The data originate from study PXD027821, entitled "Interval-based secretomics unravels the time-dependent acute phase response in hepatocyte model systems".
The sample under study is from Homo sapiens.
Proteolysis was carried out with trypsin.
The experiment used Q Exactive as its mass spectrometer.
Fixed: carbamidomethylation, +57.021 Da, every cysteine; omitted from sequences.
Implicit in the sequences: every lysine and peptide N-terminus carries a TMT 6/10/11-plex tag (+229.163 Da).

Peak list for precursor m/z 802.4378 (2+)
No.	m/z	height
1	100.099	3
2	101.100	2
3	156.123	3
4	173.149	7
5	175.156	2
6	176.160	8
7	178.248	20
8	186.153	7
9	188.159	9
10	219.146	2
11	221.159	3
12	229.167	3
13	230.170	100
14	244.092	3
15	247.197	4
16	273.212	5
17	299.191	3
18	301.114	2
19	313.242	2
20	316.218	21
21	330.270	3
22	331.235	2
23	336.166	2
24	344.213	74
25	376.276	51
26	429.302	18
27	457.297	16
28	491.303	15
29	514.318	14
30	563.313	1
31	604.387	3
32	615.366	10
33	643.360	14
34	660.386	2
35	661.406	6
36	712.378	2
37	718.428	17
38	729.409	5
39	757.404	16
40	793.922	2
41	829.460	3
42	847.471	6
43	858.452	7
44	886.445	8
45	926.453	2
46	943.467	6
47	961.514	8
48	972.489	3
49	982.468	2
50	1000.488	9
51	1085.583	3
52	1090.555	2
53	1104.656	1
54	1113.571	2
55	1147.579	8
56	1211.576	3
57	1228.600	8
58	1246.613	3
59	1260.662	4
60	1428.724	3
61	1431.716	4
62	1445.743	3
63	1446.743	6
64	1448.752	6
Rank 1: NIGENEGGIDK
Est. probability: 0.99
Mods: only the fixed ones | Elemental formula: C62[13C]8H116N16[15N]2O24 | Monoisotopic mass: 1602.8619 Da | Bond coverage: 10 of 10 | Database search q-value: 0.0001 | Organism: Homo sapiens | Neutral mass: 1602.861 Da | Residues whose order the peaks leave open: none
Assigned peaks:
- 376.28: y1 +K
- 491.30: y2 +D
- 604.39: y3 +I
- 661.41: y4 +G
- 718.43: y5 +G
- 847.47: y6 +E
- 961.51: y7 +N
- 1090.56: y8 +E
- 1147.58: y9 +G
- 1260.66: y10 +I
- 344.21: b1 +N
- 457.30: b2 +I
- 514.32: b3 +G
- 643.36: b4 +E
- 757.40: b5 +N
- 886.45: b6 +E
- 943.47: b7 +G
- 1000.49: b8 +G
- 1113.57: b9 +I
- 1228.60: b10 +D
- 829.46: y6-H2O
- 1211.58: b10-NH3
- 316.22: a1
- 429.30: a2
- 615.37: a4
- 729.41: a5
- 858.45: a6
- 972.49: a8
- 1085.58: a9
- 793.92: parent-NH3²⁺
- 244.09: int EN
- 301.11: int GEN
- 230.17: whole tag